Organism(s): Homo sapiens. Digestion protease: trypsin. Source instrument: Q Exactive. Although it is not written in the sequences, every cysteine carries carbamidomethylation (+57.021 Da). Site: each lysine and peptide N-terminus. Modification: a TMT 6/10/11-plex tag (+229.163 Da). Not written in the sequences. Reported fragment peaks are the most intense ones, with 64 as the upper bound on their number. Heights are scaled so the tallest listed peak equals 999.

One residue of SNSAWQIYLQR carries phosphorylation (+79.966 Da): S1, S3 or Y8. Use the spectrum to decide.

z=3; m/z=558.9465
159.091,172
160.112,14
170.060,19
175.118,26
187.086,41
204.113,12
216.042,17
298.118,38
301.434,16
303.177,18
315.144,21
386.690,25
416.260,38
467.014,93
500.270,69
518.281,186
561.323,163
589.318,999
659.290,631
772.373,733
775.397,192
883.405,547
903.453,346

The modification is placed on Y8, which gives SNSAWQIY(ph)LQR. Ion(s) b4+ at 589.318, y4+ at 659.290 and y5+ at 772.373: match for Y8, no match for S3. Evidence: b4+ at 589.318, y4+ at 659.290 and y5+ at 772.373. Fits Y8. Does not fit S1.

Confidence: secure
Marked peaks: 159.09 -> W immonium | 175.12 -> y1+ | 216.04 -> Y(ph) immonium | 303.18 -> y2+ | 315.14 -> int WQ | 386.69 -> y5++ | 416.26 -> y3+ | 500.27 -> b3-H2O+ | 518.28 -> b3+ | 561.32 -> a4+ | 589.32 -> b4+ | 659.29 -> y4+ | 772.37 -> y5+ | 775.40 -> b5+ | 883.41 -> y6-NH3+ | 903.45 -> b6+